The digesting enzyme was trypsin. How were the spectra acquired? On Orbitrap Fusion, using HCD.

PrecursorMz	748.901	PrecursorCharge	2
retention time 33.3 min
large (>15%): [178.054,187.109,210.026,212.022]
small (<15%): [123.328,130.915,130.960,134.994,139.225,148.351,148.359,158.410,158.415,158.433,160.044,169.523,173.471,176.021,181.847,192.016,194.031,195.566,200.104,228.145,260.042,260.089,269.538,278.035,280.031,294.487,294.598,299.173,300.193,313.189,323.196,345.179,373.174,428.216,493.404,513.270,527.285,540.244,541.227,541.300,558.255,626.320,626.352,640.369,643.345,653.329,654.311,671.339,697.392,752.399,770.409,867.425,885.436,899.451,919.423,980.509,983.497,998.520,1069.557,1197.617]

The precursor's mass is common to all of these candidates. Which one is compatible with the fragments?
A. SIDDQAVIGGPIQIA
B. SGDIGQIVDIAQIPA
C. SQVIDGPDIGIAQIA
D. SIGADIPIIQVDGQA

Answer: B
The b and y ions that match come to 1 for A, 11 for B, 1 for C and 0 for D.

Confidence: 99%
Peak assignments:
187.109 → y(2)
200.104 → int(AQ)
260.089 → b(3)
299.173 → int(IGQ)
300.193 → y(3)
313.189 → int(IAQ)
345.179 → a(4)
373.174 → b(4)
428.216 → int(DIAQ)
540.244 → b(6)-H2O
541.227 → b(6)-NH3
558.255 → b(6)
643.345 → a(7)
653.329 → b(7)-H2O
654.311 → b(7)-NH3
671.339 → b(7)
752.399 → b(8)-H2O
770.409 → b(8)
867.425 → b(9)-H2O
885.436 → b(9)
980.509 → b(10)-H2O
998.520 → b(10)
1069.557 → b(11)
1197.617 → b(12)